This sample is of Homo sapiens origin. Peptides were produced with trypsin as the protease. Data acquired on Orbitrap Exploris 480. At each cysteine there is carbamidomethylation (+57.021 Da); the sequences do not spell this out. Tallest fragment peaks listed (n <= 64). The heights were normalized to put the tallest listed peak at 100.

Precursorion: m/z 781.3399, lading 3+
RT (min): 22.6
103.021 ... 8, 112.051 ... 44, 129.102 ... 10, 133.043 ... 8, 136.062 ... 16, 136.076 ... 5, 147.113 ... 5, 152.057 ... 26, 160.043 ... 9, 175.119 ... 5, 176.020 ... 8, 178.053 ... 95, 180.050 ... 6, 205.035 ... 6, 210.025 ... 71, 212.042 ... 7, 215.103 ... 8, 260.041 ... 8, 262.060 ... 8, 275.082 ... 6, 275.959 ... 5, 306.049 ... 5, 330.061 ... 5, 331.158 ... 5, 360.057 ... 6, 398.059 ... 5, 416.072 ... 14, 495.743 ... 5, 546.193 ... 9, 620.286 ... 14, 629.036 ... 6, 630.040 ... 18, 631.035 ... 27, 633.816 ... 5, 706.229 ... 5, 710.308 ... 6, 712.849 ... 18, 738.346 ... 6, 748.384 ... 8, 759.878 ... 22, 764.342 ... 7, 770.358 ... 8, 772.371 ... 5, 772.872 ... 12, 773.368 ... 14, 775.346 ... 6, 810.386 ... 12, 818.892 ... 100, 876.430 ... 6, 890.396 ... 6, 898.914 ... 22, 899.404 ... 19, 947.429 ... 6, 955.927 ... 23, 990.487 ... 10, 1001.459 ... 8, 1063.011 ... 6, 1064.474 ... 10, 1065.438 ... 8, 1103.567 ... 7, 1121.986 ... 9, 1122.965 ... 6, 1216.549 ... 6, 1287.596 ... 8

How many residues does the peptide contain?
20 residues in total.

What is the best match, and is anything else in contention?
- VDGCNCPDGTYLNQKGECVR, 99%

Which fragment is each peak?
C(cam) immonium = 133.043 | Y immonium = 136.076 | y1 = 175.119 | b2 = 215.103 | y8(2+) = 495.743 | b5 = 546.193 | y5 = 620.286 | y10(2+) = 633.816 | b6 = 706.229 | y12(2+) = 712.849 | y6 = 748.384 | y13(2+) = 770.358 | prec-18(3+) = 775.346 | y14-17(2+) = 810.386 | y14(2+) = 818.892 | y7 = 876.430 | y15-17(2+) = 890.396 | y15(2+) = 898.914 | y16-17(2+) = 947.429 | y16(2+) = 955.927 | y8 = 990.487 | y18(2+) = 1064.474 | y9 = 1103.567 | y19(2+) = 1121.986

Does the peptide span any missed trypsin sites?
After K15; 1 in total.